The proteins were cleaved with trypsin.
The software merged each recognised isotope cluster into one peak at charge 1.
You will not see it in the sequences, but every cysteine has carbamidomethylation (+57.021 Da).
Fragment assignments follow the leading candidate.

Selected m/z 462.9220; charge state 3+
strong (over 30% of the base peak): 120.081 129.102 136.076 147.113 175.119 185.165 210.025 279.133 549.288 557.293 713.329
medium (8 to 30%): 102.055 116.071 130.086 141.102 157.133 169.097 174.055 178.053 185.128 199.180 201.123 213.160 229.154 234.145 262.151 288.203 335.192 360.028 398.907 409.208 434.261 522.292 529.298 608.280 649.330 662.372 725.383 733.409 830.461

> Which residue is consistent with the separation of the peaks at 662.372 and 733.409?
gap=71.037; residue=alanine (A); residue mass=71.037

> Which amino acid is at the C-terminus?
K, lysine.

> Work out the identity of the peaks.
[(147.11, "y1 +K"), (234.15, "y2 +S"), (335.19, "y3 +T"), (434.26, "y4 +V"), (549.29, "y5 +D"), (662.37, "y6 +L"), (733.41, "y7 +A"), (830.46, "y8 +P"), (557.29, "b5"), (725.38, "b7 +PA"), (129.10, "y1-H2O"), (130.09, "y1-NH3"), (529.30, "a5"), (102.06, "imm. E")]

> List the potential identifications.
KLDEAPALDVTSK
P(correct): 0.99

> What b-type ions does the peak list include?
b5 and b7.